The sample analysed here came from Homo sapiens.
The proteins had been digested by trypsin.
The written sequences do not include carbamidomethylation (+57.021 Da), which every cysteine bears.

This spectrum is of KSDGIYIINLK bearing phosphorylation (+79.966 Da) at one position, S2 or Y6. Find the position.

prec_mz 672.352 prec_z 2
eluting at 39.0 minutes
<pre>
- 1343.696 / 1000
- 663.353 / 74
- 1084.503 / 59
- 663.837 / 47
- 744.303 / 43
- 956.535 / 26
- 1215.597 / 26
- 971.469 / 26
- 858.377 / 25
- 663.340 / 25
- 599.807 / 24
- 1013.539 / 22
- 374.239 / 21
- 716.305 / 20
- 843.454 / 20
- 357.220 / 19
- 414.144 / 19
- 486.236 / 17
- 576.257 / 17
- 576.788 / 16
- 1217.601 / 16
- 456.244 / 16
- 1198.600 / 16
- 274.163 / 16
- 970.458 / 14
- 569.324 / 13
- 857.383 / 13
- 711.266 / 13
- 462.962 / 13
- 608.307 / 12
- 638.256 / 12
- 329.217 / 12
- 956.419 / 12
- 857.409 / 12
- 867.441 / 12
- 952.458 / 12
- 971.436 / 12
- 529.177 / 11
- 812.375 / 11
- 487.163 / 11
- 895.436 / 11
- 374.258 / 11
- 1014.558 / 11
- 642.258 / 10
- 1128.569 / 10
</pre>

For y6 at 843.454, y7 at 956.535 and y8 at 1013.539, Y6 gives a match and placement on S2 gives none. The modification is assigned to Y6: KSDGIY(ph)IINLK.

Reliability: almost certain
Fragment annotation: y3 374.239; y6 843.454; y7 956.535; y8 1013.539; y9 1128.569; y10 1215.597; y10²⁺ 608.307; b6 744.303; b7 857.383; b8 970.458; b9 1084.503; y3-NH3 357.220; b8-H2O 952.458; a6 716.305; precursor-H2O²⁺ 663.353; precursor-NH3²⁺ 663.837; precursor 1343.696; int GIY(ph) 414.144